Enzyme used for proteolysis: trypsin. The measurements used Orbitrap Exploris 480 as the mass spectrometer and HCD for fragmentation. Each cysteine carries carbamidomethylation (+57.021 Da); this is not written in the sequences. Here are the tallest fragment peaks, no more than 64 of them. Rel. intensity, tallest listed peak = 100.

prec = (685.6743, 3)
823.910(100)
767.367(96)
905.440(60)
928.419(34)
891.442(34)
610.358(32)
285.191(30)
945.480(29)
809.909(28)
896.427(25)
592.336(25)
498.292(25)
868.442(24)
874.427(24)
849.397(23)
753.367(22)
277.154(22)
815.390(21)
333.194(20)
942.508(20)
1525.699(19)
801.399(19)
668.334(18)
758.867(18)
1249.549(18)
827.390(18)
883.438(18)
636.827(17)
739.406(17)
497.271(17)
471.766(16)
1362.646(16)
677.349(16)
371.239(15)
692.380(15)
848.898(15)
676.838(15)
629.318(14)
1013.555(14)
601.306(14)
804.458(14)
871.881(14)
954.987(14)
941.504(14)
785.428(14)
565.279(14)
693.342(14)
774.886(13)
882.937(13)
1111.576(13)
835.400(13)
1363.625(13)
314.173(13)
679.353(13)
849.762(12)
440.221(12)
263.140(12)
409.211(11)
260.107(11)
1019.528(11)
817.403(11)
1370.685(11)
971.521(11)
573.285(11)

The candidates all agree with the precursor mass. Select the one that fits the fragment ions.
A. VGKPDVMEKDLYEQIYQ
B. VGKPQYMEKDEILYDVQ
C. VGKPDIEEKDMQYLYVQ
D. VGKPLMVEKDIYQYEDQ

C fits best.

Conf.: firm
Explained peaks: b14^2 at 823.910 | b13^2 at 767.367 | b15^2 at 905.440 | b6 at 610.358 | b3 at 285.191 | b15-H2O^2 at 896.427 | b6-H2O at 592.336 | b8 at 868.442 | internal YL at 277.154 | b14-NH3^2 at 815.390 | y5-NH3 at 668.334 | b13-NH3^2 at 758.867 | b7 at 739.406 | b5 at 497.271 | b12-H2O^2 at 676.838 | b16^2 at 954.987 | b10 at 1111.576 | internal YLY at 440.221 | internal YV at 263.140 | y3 at 409.211 | internal MQ at 260.107 | b12 at 1370.685